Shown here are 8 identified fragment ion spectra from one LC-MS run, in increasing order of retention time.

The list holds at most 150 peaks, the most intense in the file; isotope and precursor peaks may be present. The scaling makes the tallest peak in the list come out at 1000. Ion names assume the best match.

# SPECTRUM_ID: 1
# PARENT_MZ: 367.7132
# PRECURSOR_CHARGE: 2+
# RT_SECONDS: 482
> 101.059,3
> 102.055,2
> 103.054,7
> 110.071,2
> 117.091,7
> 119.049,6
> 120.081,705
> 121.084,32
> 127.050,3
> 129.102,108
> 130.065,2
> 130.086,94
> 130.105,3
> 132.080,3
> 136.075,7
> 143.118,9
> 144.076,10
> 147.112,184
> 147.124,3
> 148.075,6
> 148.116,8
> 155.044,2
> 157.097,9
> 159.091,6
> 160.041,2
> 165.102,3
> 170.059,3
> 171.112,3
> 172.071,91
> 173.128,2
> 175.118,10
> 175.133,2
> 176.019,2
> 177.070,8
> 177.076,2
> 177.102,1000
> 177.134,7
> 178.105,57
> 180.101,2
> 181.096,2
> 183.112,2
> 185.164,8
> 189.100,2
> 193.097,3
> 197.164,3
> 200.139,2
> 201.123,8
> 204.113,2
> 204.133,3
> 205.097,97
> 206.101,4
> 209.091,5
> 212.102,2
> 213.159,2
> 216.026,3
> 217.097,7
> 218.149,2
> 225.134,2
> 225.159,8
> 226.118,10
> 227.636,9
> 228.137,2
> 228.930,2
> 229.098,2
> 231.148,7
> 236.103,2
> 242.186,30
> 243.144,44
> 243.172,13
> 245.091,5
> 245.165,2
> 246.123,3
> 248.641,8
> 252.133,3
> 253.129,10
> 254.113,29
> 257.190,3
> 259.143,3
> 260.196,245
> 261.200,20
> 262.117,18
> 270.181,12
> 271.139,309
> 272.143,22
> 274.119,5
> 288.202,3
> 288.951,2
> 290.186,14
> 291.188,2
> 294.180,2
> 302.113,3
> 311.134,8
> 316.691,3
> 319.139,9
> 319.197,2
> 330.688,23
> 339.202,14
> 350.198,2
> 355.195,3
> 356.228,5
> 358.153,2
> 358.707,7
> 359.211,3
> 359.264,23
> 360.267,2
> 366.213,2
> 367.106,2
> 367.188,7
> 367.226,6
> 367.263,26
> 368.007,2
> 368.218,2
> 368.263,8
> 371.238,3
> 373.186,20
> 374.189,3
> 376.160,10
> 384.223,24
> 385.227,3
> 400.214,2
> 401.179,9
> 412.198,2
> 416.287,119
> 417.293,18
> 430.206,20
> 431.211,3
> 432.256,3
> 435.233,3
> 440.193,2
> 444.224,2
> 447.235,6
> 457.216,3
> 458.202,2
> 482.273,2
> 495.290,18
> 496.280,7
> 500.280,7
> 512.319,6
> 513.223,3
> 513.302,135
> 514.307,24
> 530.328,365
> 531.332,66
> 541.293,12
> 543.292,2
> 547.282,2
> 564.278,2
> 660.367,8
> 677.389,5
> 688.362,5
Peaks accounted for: y1+ +K = 147.112, y2+ +I = 260.196, y3+ +V = 359.264, y4+ +G = 416.287, y5+ +N = 530.328, y6++ +F = 339.202, b2+ +GF = 205.097, b3+ +N = 319.139, b4+ +G = 376.160, y1-H2O+ = 129.102, y1-NH3+ = 130.086, y2-H2O+ = 242.186, y2-NH3+ = 243.172, y5-NH3+ = 513.302, y6-NH3+ = 660.367, y6-NH3++ = 330.688, b3-NH3+ = 302.113, b4-H2O+ = 358.153, b5-H2O+ = 457.216, b5-NH3+ = 458.202, a2+ = 177.102, p-H2O++ = 358.707, NG-CO internal = 144.076, GV internal = 157.097, NG internal = 172.071, VI-CO internal = 185.164, VI internal = 213.159, FN internal = 262.117, GVI internal = 270.181, NGV internal = 271.139, NGVI internal = 384.223, immonium F = 120.081, immonium F M+1 = 121.084, y1-H2O+ M+1 = 130.105, y1+ M+1 = 148.116, a2+ M+1 = 178.105, b2+ M+1 = 206.101, y2+ M+1 = 261.200, NGV internal M+1 = 272.143, p-H2O++ M+1 = 359.211, y3+ M+1 = 360.267, NGVI internal M+1 = 385.227, y4+ M+1 = 417.293, y5-NH3+ M+1 = 514.307, y5+ M+1 = 531.332
Candidate: GFNGVIK (confidence 99%)
PTMs: none
Share of listed intensity explained: 87%
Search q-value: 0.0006
Protein's organism: Dictyostelium discoideum

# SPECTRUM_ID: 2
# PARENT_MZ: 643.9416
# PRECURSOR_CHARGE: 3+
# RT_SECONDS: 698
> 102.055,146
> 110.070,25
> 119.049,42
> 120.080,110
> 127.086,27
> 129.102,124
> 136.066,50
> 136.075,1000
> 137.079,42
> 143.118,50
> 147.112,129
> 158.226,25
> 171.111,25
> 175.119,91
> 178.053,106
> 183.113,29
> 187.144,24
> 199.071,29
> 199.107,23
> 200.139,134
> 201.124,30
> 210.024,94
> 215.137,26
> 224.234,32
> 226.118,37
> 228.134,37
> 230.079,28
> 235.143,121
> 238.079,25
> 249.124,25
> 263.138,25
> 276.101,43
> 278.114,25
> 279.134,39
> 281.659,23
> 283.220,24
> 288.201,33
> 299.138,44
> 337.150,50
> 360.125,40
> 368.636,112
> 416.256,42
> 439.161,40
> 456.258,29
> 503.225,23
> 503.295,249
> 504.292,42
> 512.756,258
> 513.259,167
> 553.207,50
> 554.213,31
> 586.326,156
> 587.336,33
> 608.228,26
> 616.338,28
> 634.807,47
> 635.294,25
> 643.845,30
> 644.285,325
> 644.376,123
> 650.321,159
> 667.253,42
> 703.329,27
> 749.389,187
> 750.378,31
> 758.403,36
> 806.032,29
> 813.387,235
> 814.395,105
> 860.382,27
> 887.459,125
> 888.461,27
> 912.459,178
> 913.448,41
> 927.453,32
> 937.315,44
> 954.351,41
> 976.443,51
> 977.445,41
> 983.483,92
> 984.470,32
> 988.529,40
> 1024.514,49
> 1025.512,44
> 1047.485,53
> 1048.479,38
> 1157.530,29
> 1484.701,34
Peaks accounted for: y1+ +R = 175.119, y2+ +L = 288.201, y3+ +Q = 416.256, y4+ +S = 503.295, y5+ +M(+15.99) = 650.321, y6+ +Y = 813.387, y7+ +Y = 976.443, y8+ +A = 1047.485, b2+ +M(+15.99)Q = 276.101, b3+ +Y = 439.161, b4+ +N = 553.207, b5+ +N = 667.253, b8+ +SEA = 954.351, y5-CH4SO+ = 586.326, y6-CH4SO+ = 749.389, y8-CH4SO+ = 983.483, b8-NH3+ = 937.315, immonium E = 102.055, immonium Y = 136.075, immonium Y M+1 = 137.079, b4+ M+1 = 554.213, y6+ M+1 = 814.395, y7+ M+1 = 977.445
Candidate: M(+15.99)QYNNSEAYYM(+15.99)SQLR (confidence 99%)
PTMs: oxidation on M1 and oxidation on M11
Share of listed intensity explained: 44%
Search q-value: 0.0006
Protein's organism: Dictyostelium discoideum

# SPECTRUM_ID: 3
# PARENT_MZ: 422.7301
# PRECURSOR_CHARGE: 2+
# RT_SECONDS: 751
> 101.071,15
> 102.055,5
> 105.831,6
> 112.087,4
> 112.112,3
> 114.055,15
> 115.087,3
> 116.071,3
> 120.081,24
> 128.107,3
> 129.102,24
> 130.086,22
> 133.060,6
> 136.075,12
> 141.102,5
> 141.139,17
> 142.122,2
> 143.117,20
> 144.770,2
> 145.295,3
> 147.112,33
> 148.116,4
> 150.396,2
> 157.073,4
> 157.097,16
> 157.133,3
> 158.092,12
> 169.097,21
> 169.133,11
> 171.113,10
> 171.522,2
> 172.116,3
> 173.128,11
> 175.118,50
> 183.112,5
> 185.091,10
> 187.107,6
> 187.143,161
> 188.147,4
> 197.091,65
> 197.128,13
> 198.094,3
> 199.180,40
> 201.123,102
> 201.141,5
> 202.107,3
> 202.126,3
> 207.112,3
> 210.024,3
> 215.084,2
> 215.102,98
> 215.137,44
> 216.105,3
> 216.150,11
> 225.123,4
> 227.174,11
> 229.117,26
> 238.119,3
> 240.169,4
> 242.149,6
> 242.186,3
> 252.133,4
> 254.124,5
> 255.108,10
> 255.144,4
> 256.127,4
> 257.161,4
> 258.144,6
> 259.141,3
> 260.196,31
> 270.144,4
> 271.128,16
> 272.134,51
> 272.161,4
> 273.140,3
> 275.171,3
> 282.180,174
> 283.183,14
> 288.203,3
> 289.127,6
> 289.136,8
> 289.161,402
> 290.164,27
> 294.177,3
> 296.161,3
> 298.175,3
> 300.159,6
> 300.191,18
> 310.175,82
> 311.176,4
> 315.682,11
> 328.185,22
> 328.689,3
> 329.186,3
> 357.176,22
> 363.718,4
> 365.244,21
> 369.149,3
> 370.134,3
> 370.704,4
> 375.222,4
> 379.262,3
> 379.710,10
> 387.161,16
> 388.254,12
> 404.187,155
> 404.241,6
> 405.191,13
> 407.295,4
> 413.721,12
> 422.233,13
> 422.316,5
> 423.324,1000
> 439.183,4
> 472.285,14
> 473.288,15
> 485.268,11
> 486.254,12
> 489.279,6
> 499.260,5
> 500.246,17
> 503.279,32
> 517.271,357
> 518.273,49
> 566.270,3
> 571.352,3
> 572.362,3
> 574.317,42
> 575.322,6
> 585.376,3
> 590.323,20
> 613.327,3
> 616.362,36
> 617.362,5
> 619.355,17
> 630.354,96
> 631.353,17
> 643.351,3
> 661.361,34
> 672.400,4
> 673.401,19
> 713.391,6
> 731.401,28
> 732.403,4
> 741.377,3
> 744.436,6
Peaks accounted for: y1+ +R = 175.118, y2+ +N = 289.161, y3+ +D = 404.187, y4+ +I = 517.271, y4++ = 259.141, y5+ +L = 630.354, y5++ = 315.682, y6+ +T = 731.401, b1+ +(+42.01)-A = 114.055, b2+ +T = 215.102, b3+ +L = 328.185, y1-NH3+ = 158.092, y2-NH3+ = 272.134, y3-NH3+ = 387.161, y4-H2O+ = 499.260, y4-NH3+ = 500.246, y5-NH3+ = 613.327, y6-H2O+ = 713.391, b2-H2O+ = 197.091, b3-H2O+ = 310.175, a2+ = 187.107, a3+ = 300.191, p-H2O++ = 413.721, TL-CO internal = 187.143, TL-H2O internal = 197.128, LI-CO internal = 199.180, ID-CO internal = 201.123, TL internal = 215.137, LI internal = 227.174, ID internal = 229.117, immonium R-NH3 = 112.087, TL-CO internal M+1 = 188.147, b2-H2O+ M+1 = 198.094, ID-CO internal M+1 = 202.126, b2+ M+1 = 216.105, y2-NH3+ M+1 = 273.140, y2+ M+1 = 290.164, b3-H2O+ M+1 = 311.176, b3+ M+1 = 329.186, y3+ M+1 = 405.191, y4+ M+1 = 518.273, y5+ M+1 = 631.353, y6+ M+1 = 732.403
Candidate: (+42.01)-ATLIDNR (confidence 99%)
PTMs: acetylation on the N-terminus
Share of listed intensity explained: 50%
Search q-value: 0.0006
Protein's organism: Dictyostelium discoideum

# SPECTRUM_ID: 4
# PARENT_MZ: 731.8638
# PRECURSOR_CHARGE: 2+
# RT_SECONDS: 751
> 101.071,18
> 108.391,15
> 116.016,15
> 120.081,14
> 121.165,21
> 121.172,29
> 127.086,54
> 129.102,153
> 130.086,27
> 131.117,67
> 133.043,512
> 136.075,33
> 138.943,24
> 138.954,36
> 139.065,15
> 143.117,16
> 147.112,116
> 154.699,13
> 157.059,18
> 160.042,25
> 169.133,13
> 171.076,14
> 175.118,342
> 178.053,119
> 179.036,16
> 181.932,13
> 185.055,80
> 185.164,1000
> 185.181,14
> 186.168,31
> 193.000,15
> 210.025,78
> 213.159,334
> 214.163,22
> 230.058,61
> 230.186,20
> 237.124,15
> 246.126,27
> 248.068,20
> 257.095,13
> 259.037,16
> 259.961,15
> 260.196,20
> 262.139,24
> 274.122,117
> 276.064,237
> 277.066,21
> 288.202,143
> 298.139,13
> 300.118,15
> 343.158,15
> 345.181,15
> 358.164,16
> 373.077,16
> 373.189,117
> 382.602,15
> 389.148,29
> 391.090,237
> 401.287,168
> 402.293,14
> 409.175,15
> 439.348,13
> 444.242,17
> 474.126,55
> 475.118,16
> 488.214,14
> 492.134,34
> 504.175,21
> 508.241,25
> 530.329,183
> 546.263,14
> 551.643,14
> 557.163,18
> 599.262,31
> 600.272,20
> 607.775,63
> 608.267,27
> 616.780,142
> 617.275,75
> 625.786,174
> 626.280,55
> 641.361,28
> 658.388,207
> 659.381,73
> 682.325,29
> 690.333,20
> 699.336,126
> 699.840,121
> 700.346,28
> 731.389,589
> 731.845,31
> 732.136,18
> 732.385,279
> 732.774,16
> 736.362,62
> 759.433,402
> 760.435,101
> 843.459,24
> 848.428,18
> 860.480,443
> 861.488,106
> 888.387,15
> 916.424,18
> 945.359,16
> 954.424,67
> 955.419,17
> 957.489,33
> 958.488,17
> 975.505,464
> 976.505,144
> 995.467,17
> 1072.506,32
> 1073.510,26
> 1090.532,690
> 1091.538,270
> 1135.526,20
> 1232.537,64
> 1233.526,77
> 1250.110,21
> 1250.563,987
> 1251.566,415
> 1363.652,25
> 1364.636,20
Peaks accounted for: y1+ +R = 175.118, y2+ +I = 288.202, y3+ +L = 401.287, y4+ +E = 530.329, y5+ +Q = 658.388, y6+ +T = 759.433, y7+ +T = 860.480, y8+ +D = 975.505, y9+ +D = 1090.532, y10+ +C(+57.02) = 1250.563, y10++ = 625.786, y11+ +L = 1363.652, y11++ = 682.325, b2+ +VL = 213.159, b3+ +C(+57.02) = 373.189, b4+ +D = 488.214, y5-NH3+ = 641.361, y7-NH3+ = 843.459, y8-H2O+ = 957.489, y10-H2O++ = 616.780, a2+ = 185.164, LC(+57.02)-CO internal = 246.126, C(+57.02)D-CO internal = 248.068, LC(+57.02) internal = 274.122, C(+57.02)D internal = 276.064, LC(+57.02)D internal = 389.148, C(+57.02)DD internal = 391.090, C(+57.02)DDT internal = 492.134, LC(+57.02)DD internal = 504.175, immonium Q = 101.071, immonium C(cam) = 133.043, a2+ M+1 = 186.168, b2+ M+1 = 214.163, C(+57.02)D internal M+1 = 277.066, y3+ M+1 = 402.293, y6+ M+1 = 760.435, y7+ M+1 = 861.488, y8-H2O+ M+1 = 958.488, y8+ M+1 = 976.505, y9+ M+1 = 1091.538, y10+ M+1 = 1251.566
Candidate: VLC(+57.02)DDTTQELIR (confidence 99%)
PTMs: carbamidomethylation on C3
Share of listed intensity explained: 70%
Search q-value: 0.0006
Protein's organism: Dictyostelium discoideum

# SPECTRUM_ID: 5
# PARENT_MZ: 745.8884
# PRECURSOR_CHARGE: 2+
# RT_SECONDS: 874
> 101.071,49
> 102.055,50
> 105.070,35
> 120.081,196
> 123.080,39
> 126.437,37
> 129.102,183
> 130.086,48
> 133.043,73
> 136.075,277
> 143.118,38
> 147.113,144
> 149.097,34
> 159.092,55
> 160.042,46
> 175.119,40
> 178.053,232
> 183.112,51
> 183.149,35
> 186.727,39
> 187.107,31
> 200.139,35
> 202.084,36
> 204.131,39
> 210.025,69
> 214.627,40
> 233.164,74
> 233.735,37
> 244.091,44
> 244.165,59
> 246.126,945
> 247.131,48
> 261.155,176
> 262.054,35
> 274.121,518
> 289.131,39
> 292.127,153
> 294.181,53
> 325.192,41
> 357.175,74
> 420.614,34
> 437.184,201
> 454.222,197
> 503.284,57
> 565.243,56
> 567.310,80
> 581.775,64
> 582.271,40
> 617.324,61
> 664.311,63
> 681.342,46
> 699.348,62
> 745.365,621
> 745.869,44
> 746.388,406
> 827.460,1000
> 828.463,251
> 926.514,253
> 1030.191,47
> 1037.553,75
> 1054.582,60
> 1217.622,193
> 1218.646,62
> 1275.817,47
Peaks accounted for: y1+ +K = 147.113, y2+ +N = 261.155, y4+ +EI = 503.284, y5+ +N = 617.324, y7+ +PI = 827.460, y9+ +QV = 1054.582, b2+ +C(+57.02)L = 274.121, b3+ +Y = 437.184, b4+ +Q = 565.243, b5+ +V = 664.311, y1-H2O+ = 129.102, y1-NH3+ = 130.086, y9-NH3+ = 1037.553, a1+ = 133.043, a2+ = 246.126, NE internal = 244.091, YQ internal = 292.127, INE internal = 357.175, PINEI internal = 567.310, immonium Q = 101.071, immonium E = 102.055, immonium Y = 136.075, a2+ M+1 = 247.131, y7+ M+1 = 828.463
Candidate: C(+57.02)LYQVPINEINK (confidence 99%)
PTMs: carbamidomethylation on C1
Share of listed intensity explained: 57%
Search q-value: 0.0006
Protein's organism: Dictyostelium discoideum

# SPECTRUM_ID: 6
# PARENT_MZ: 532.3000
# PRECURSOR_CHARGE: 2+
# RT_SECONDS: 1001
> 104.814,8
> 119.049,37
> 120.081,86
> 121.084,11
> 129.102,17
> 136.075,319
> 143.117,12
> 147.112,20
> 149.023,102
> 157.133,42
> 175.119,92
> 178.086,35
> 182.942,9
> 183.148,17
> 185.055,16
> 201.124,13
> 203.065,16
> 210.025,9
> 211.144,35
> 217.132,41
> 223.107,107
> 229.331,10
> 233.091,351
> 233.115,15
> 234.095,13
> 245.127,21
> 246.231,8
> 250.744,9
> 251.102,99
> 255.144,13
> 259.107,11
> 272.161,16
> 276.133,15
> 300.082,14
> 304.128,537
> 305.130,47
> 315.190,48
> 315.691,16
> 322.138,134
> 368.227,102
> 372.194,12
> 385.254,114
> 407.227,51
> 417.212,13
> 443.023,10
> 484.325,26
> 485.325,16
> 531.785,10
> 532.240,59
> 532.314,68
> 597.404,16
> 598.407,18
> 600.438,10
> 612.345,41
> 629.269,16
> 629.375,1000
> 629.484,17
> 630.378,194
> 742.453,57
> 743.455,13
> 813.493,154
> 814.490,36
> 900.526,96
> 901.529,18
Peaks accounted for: y1+ +R = 175.119, y3+ +PL = 385.254, y5+ +PF = 629.375, y5++ = 315.190, y6+ +L = 742.453, y7+ +A = 813.493, y8+ +S = 900.526, b2+ +YS = 251.102, b3+ +A = 322.138, y3-NH3+ = 368.227, y5-NH3+ = 612.345, b2-H2O+ = 233.091, b3-H2O+ = 304.128, b4-H2O+ = 417.212, a2+ = 223.107, LP-CO internal = 183.148, LP internal = 211.144, PF-CO internal = 217.132, PF internal = 245.127, SAL internal = 272.161, immonium F = 120.081, immonium Y = 136.075, immonium F M+1 = 121.084, b2-H2O+ M+1 = 234.095, b3-H2O+ M+1 = 305.130, y5++ M+1 = 315.691, y5+ M+1 = 630.378, y6+ M+1 = 743.455, y7+ M+1 = 814.490, y8+ M+1 = 901.529
Candidate: YSALPFPLR (confidence 99%)
PTMs: none
Share of listed intensity explained: 83%
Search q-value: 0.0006
Protein's organism: Dictyostelium discoideum

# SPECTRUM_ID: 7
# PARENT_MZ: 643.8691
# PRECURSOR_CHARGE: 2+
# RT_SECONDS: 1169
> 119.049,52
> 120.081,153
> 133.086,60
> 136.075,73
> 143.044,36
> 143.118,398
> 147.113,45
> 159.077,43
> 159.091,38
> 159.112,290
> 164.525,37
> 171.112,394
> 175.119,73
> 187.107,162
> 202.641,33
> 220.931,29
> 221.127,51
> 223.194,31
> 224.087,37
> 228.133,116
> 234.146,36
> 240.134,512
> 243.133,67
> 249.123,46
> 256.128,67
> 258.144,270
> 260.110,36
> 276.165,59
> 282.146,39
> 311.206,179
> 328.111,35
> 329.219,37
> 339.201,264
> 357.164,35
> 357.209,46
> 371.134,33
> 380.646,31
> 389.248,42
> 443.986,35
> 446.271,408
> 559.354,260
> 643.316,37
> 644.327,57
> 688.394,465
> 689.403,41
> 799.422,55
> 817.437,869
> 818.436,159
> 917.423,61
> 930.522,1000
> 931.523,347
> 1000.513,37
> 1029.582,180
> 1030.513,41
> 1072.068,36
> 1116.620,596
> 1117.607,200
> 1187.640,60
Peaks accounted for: y1+ +R = 175.119, y2+ +T = 276.165, y3+ +L = 389.248, y4+ +G = 446.271, y5+ +L = 559.354, y6+ +E = 688.394, y7+ +E = 817.437, y8+ +L = 930.522, y9+ +V = 1029.582, y10+ +S = 1116.620, b2+ +VA = 171.112, b3+ +S = 258.144, b4+ +V = 357.209, y7-H2O+ = 799.422, b3-H2O+ = 240.134, b4-H2O+ = 339.201, a2+ = 143.118, a4+ = 329.219, AS internal = 159.077, SV-CO internal = 159.112, SV internal = 187.107, LE internal = 243.133, y6+ M+1 = 689.403, y7+ M+1 = 818.436, y8+ M+1 = 931.523
Candidate: VASVLEELGLTR (confidence 99%)
PTMs: none
Share of listed intensity explained: 79%
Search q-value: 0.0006
Protein's organism: Dictyostelium discoideum

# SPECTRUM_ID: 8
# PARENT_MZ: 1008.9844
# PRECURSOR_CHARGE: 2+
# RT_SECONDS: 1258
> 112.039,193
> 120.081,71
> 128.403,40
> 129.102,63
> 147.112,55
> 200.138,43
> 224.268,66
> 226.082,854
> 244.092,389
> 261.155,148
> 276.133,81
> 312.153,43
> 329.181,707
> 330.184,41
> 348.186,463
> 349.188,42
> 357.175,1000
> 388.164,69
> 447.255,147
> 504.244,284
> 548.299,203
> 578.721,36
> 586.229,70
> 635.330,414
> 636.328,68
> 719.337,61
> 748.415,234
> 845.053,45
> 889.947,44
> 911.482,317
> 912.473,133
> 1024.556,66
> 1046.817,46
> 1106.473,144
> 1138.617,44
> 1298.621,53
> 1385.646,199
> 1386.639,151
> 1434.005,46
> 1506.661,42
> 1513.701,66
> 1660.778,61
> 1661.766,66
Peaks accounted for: y1+ +K = 147.112, y2+ +N = 261.155, y3+ +S = 348.186, y4+ +V = 447.255, y5+ +T = 548.299, y6+ +S = 635.330, y7+ +L = 748.415, y8+ +Y = 911.482, y9+ +I = 1024.556, y10+ +N = 1138.617, y11+ +C(+57.02) = 1298.621, y12+ +S = 1385.646, y13+ +Q = 1513.701, y14+ +F = 1660.778, b2+ +(+42.01)-SN = 244.092, b3+ +I = 357.175, b4+ +F = 504.244, b6+ +QS = 719.337, b9+ +C(+57.02)NI = 1106.473, y1-H2O+ = 129.102, b2-H2O+ = 226.082, a3+ = 329.181, FQ internal = 276.133, C(+57.02)NI internal = 388.164, immonium F = 120.081, a3+ M+1 = 330.184, y3+ M+1 = 349.188, y6+ M+1 = 636.328, y12+ M+1 = 1386.639
Candidate: (+42.01)-SNIFQSC(+57.02)NIYLSTVSNK (confidence 99%)
PTMs: acetylation on the N-terminus and carbamidomethylation on C7
Share of listed intensity explained: 88%
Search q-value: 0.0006
Protein's organism: Dictyostelium discoideum

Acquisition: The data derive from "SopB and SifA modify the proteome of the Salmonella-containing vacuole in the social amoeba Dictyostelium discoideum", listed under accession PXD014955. Organisms in this study: Dictyostelium discoideum and Salmonella enterica subsp. enterica serovar Typhimurium str. 14028S. Sample conditions: fraction: gel slice 1. The digesting enzyme was trypsin. Fragmentation: HCD; instrument: Q Exactive.